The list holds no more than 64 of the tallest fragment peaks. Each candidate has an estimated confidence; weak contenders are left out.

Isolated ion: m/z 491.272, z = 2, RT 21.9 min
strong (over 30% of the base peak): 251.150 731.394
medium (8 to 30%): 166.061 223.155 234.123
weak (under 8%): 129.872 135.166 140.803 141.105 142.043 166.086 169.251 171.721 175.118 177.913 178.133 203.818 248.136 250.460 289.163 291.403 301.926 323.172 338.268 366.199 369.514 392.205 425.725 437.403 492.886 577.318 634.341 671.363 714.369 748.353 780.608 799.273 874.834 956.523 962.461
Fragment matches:
ion	m/z
y1	175.118
a2	223.155
b2	251.150
y5(2+)	289.163
internal PGPA	323.172
y7(2+)	366.199
y3-NH3	392.205
y5	577.318
y6	634.341
y7-NH3	714.369
y7	731.394
Peptide: LHPGPAPHR (98%)
Mods: none; Residues whose order the peaks leave open: L1-H2, P5-H8

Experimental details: The digest was prepared with trypsin. Spectra from Orbitrap Fusion.